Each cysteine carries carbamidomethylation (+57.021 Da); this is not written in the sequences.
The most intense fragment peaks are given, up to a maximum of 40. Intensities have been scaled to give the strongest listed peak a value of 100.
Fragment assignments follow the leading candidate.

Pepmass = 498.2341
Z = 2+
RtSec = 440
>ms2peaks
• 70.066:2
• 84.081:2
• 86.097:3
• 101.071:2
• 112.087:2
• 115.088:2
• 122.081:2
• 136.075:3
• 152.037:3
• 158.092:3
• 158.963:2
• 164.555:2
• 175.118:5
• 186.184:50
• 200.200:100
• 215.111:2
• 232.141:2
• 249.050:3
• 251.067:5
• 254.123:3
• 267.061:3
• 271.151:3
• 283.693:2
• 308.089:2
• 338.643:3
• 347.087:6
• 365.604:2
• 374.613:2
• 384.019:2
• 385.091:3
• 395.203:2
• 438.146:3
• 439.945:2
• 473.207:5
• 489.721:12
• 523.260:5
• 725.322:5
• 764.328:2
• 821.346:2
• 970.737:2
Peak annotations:
- y1+ +R, 175.118
- y2+ +G, 232.141
- y3+ +Y, 395.203
- y4+ +Q, 523.260
- y6+ +SD, 725.322
- b2+ +NR, 271.151
- b4+ +SD, 473.207
- b6+ +QY, 764.328
- b7+ +G, 821.346
- y1-NH3+, 158.092
- y2-NH3+, 215.111
- b2-NH3+, 254.123
- parent-NH3++, 489.721
- imm. Q, 101.071
- imm. R-NH3, 112.087
- imm. Y, 136.075
Rank 1: NRSDQYGR
Confidence: near certain
Other candidates: n/a
Modified residues: none
Precursor mass error: -4.4 ppm
Explained intensity: 21%
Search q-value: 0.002
Peptide ends: one end was not made by the enzyme

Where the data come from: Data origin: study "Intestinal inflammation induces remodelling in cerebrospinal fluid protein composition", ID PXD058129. The sample was taken from Mus musculus. Mice with colitis induced by dextran sodium sulfate were compared with control mice to test how peripheral intestinal inflammation changes cerebrospinal fluid protein composition. Label-free proteomics was run on single-animal CSF samples. Conditions of this sample: material: cerebrospinal fluid; extract: ENRICH-iST bead enrichment. Protease for the digest: trypsin. The instrument in this experiment was Q Exactive.